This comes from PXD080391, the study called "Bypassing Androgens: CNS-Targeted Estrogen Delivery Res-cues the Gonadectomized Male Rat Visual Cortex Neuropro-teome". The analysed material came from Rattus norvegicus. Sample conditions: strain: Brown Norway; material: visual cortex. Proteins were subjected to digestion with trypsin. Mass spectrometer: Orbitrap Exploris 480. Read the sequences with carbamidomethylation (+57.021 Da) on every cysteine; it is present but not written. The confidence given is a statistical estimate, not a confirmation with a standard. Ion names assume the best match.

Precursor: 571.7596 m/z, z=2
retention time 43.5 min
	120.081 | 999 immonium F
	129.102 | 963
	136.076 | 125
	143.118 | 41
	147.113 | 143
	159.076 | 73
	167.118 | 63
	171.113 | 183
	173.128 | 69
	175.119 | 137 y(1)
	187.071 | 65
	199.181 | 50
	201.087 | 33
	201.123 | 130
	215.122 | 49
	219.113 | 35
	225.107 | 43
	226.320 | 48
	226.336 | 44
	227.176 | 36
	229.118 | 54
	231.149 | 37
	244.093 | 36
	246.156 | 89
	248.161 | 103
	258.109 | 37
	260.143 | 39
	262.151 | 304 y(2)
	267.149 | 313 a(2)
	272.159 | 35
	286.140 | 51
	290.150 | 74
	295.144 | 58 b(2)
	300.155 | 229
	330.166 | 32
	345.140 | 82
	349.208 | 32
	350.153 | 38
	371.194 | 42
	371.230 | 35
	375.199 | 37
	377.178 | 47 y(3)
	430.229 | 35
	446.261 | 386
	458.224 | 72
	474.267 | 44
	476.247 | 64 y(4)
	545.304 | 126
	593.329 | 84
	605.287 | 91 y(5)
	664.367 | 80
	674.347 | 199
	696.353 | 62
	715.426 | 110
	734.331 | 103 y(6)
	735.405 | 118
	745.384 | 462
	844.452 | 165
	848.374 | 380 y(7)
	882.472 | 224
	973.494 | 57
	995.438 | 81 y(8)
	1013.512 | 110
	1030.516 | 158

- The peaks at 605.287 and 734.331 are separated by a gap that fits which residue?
  The distance between the peaks is 129.044, which fits the residue mass of glutamate (E), 129.043.

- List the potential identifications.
  FFNEEVDSR (99%)